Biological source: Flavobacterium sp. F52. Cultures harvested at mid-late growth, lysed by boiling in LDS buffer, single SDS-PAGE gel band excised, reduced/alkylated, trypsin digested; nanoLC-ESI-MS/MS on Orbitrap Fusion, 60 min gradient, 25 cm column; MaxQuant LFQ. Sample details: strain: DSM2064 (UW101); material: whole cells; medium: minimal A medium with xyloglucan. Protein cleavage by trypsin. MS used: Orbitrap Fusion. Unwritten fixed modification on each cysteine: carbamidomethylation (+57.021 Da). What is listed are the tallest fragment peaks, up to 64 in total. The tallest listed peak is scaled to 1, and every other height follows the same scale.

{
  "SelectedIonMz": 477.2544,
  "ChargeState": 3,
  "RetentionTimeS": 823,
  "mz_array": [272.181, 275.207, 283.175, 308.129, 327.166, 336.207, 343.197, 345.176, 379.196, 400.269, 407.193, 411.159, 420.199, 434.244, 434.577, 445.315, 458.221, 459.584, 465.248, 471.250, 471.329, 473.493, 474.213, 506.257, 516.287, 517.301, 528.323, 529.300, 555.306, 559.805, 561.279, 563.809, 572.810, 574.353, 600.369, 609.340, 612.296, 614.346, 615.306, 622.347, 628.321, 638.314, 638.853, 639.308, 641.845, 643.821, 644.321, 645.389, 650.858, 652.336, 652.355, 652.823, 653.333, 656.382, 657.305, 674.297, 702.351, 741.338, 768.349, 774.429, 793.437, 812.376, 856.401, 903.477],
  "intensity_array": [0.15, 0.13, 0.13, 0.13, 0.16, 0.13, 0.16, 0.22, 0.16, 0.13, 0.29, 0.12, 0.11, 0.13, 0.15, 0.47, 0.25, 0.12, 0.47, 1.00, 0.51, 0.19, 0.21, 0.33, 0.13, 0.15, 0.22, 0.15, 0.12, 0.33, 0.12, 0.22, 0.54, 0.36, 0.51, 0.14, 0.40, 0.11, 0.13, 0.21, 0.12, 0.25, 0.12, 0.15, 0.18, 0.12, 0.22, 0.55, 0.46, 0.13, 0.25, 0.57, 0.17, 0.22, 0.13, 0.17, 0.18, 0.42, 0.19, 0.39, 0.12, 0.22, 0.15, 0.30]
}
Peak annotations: no ion series assigned
Best match: unknown